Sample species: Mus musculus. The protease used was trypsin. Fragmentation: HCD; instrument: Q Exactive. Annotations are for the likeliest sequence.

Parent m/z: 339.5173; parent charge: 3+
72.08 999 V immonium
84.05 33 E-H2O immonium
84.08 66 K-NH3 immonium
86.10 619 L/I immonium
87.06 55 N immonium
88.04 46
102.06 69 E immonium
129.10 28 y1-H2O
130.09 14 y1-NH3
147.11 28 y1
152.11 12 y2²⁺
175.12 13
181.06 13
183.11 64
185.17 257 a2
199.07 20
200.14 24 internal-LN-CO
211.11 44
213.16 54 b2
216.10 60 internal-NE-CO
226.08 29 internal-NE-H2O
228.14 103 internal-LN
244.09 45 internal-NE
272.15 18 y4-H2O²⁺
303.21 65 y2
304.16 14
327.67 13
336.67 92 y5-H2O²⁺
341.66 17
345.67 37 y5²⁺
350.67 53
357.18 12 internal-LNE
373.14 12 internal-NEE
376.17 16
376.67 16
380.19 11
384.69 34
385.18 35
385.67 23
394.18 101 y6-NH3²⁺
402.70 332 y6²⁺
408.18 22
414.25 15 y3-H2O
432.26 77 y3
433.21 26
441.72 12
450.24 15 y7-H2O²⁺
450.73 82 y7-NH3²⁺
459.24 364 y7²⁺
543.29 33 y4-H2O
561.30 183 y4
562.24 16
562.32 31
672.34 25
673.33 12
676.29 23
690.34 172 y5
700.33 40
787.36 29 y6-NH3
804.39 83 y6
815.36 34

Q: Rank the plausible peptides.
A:
#1 VLNEEERK (99%)

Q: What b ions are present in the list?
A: b2.

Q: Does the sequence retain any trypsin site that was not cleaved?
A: The peptide has 1, after R7.